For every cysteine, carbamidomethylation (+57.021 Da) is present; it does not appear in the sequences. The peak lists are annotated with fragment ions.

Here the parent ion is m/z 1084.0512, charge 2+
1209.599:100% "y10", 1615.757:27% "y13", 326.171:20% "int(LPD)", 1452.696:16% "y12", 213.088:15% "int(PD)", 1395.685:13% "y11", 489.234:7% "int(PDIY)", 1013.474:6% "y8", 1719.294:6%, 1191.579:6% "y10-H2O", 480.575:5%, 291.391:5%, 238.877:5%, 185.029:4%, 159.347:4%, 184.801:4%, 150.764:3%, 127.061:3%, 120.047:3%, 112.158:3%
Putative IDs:
- LLPDIYGWPVATENWEQK[Label:13C(6)15N(2)] 0.90
Modified residues: a heavy SILAC label on K18; Precursor mass error: +0.1 ppm; Backbone bonds with an ion: 5 of 17; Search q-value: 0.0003; Order not shown by the fragments: L1-I5, P9-V10, A11-K18

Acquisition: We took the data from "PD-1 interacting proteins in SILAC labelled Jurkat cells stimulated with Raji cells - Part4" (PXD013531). The sample comes from Homo sapiens. The sample: strain: Jurkat T cells with heavy-labelled Raji B cells; material: PD-1-OST affinity-purified complexes from cell lysate; extract: Strep-Tactin affinity purification. The proteins underwent trypsin digestion. The instrument in this experiment was Orbitrap Fusion Lumos. Fragments with a clear isotope pattern were recalculated as singly charged ions.